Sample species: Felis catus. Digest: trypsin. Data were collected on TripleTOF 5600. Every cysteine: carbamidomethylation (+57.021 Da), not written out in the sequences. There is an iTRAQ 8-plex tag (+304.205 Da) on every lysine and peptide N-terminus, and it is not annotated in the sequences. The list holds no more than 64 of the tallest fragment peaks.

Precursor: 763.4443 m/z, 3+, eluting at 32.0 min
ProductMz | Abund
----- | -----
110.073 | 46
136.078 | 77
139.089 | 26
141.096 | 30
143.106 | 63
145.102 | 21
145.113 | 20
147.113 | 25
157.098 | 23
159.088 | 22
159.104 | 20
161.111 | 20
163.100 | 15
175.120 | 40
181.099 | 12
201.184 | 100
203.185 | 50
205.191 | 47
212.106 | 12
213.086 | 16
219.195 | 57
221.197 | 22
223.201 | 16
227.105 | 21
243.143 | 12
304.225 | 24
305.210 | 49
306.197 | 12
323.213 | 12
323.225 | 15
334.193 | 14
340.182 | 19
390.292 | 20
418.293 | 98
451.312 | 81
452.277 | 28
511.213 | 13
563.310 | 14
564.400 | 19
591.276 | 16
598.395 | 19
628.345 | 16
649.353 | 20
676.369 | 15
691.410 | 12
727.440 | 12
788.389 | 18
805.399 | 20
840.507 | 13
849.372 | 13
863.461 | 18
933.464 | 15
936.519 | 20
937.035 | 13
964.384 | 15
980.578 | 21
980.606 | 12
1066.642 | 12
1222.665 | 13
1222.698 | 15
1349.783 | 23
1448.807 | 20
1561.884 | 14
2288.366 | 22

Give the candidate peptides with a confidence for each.
LPPRPDLEPELYLK
Match confidence: 0.90

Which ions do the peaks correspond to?
ion	m/z
b(1)	418.29
y(1)	451.31
imm(Y)	136.08
cleaved tag	305.21
b(6)	980.58
b(10)	1448.81
y(2)	564.40
b(8)	1222.70
b(11)	1561.88
y(6)	1066.64

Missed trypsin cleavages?
No site was missed.